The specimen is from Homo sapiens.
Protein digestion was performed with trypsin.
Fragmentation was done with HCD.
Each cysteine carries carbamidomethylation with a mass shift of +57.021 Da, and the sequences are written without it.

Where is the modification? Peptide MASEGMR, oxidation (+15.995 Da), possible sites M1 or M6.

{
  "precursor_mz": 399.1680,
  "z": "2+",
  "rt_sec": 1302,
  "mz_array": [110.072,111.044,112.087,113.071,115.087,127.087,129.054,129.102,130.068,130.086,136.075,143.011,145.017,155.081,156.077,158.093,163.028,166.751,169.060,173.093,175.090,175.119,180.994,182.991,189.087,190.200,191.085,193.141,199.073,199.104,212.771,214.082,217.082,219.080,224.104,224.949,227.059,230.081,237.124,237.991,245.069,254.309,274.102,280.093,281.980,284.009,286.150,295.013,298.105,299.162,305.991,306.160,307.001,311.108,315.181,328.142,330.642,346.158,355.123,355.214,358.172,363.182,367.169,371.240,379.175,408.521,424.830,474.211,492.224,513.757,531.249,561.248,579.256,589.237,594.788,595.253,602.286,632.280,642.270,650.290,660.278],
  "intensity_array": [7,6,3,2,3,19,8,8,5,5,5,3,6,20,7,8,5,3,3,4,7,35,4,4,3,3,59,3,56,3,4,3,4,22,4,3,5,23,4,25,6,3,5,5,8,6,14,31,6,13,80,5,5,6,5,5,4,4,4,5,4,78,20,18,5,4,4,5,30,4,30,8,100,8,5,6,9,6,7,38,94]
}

y3 at 363.182, y5 at 579.256 and y6 at 650.290: consistent with M1, not with M6. M[Oxidation]ASEGMR, modified at M1.

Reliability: firm, 99%
Interpreted peaks:
  112.087 imm(R-17)
  155.081 b2-64
  158.093 y1-17
  175.119 y1
  191.085 a2
  219.080 b2
  274.102 internal SEG
  306.160 y2
  346.158 y3-17
  363.182 y3
  367.169 parent-64(2+)
  474.211 y4-18
  492.224 y4
  561.248 y5-18
  579.256 y5
  632.280 y6-18
  650.290 y6